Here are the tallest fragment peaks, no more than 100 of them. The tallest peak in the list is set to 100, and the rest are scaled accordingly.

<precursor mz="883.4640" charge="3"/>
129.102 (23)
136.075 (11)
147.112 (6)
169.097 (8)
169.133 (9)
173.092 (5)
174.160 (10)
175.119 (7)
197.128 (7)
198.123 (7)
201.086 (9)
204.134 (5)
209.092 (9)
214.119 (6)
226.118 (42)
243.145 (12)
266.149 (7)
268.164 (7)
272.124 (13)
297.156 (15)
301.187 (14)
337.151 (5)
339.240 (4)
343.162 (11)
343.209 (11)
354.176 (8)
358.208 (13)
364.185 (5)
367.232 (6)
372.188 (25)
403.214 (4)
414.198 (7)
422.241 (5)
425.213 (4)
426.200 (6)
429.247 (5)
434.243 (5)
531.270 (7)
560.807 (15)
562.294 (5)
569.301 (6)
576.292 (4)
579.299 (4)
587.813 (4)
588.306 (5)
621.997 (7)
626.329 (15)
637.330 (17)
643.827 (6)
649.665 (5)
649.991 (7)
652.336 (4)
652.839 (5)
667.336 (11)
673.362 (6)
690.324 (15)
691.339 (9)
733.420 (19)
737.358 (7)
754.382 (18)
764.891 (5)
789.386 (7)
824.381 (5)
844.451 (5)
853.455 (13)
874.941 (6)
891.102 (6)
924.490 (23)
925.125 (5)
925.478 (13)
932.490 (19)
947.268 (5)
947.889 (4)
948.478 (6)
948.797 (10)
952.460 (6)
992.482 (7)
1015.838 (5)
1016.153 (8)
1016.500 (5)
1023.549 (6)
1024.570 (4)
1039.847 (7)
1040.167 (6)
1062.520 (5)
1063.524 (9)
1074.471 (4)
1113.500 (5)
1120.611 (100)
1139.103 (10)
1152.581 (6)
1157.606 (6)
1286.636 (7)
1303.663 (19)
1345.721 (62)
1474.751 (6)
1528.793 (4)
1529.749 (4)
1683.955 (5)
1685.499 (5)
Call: NKEPPAPAQQ[Deamidated]LQPQPVAVQGPEPAR, 0.40; alternatively NKEPPAPAQQLQ[Deamidated]PQPVAVQGPEPAR, 0.30; alternatively NKEPPAPAQ[Deamidated]QLQPQPVAVQGPEPAR, 0.25
These differ only in where the modification sits.
Precursor neutral mass: 2647.370 Da
Ion assignments, taking the likeliest candidate:
169.10	internal-PA
169.13	internal-PV-CO
175.12	y_1
197.13	internal-PV
226.12	b_2-NH3
243.15	b_2
266.15	internal-PPA
268.16	internal-PVA
297.16	internal-PAQ
343.21	y_3
354.18	b_3-H2O
367.23	internal-PVAV
372.19	b_3
403.21	b_8^2
422.24	internal-PQPV
426.20	internal-PAQQ[Deamidated]
560.81	y_11^2
562.29	internal-PPAPAQ
569.30	y_5
579.30	b_11-H2O^2
588.31	b_11^2
626.33	y_6
637.33	b_6
643.83	b_12-NH3^2
652.34	b_12^2
652.84	b_12^2 M+1
667.34	internal-PAQQ[Deamidated]LQ
673.36	y_13^2
737.36	y_7-NH3
754.38	y_7
764.89	b_14^2
853.46	y_8
924.49	y_9
1023.55	y_10
1062.52	b_10
1120.61	y_11
1139.10	y_22^2
1286.64	b_12-NH3
1303.66	b_12
1345.72	y_13

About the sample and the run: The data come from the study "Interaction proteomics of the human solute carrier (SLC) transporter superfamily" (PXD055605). The sample was sourced from Homo sapiens. Affinity purification–mass spectrometry map of protein interactors for about 400 human solute carrier transporters, each expressed as a doxycycline-inducible strep-HA-tagged bait in HEK 293 cells. This subset holds two biological replicate pulldowns of a single bait, SLC15A3. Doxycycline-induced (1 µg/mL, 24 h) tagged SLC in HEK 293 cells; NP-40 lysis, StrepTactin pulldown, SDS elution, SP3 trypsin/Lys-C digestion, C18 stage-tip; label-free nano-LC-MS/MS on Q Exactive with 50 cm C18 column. Experimental condition: strain: HEK 293 Jump In T-REx; material: cells; genotype: overexpression of strep-HA-tagged SLC15A3; treatment: doxycycline induction; dose: 1 µg/mL doxycycline; time: 24 h induction; medium: high-glucose DMEM with 10% FBS; extract: StrepTactin affinity purification. The digestion used trypsin. Spectra were recorded on Q Exactive using HCD fragmentation.